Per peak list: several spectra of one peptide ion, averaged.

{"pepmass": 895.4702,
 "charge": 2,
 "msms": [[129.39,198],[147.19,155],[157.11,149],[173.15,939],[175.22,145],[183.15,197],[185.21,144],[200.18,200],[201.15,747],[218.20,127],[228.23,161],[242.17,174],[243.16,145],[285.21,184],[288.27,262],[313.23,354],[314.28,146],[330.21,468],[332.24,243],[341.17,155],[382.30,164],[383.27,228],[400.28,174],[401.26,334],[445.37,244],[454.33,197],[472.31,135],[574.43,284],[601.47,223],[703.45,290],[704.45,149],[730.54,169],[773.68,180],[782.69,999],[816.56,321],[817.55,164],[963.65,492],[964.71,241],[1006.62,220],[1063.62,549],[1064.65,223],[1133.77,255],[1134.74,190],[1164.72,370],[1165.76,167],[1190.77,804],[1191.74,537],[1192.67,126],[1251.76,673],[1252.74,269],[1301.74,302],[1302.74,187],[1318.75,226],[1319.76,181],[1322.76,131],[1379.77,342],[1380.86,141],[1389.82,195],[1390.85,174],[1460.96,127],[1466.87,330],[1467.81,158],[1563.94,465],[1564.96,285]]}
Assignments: 147.19 y1 +K, 218.20 y2 +A, 332.24 y3 +N, 445.37 y4 +L, 574.43 y5 +E, 703.45 y6 +E, 816.56 y7 +L, 963.65 y8 +F, 1133.77 y10 +GL, 1190.77 y11 +G, 1318.75 y12 +Q, 1389.82 y13 +A, 1460.96 y14 +A, 201.15 b2 +SI, 330.21 b3 +E, 401.26 b4 +A, 472.31 b5 +A, 200.18 y2-H2O, 1301.74 y12-NH3, 183.15 b2-H2O, 383.27 b4-H2O, 454.33 b5-H2O, 173.15 a2, 704.45 y6 isotope, 817.55 y7 isotope, 964.71 y8 isotope, 1134.74 y10 isotope, 1191.74 y11 isotope, 1302.74 y12-NH3 isotope, 1319.76 y12 isotope, 1390.85 y13 isotope
Top hit: SIEAAQGGLFLEELNAK, probability 0.99
Mods: none | Formula: C79H128N20O27 | Monoisotopic mass: 1788.9258 Da | Intensity explained: 52% | Cleavages seen: 14 of 16 | Order not fixed by the main ion series: S1-I2, G8-L9

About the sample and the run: The sample analysed here came from Zea mays. The experiment used HCD for fragmentation. Fragment tolerance: 0.5 m/z.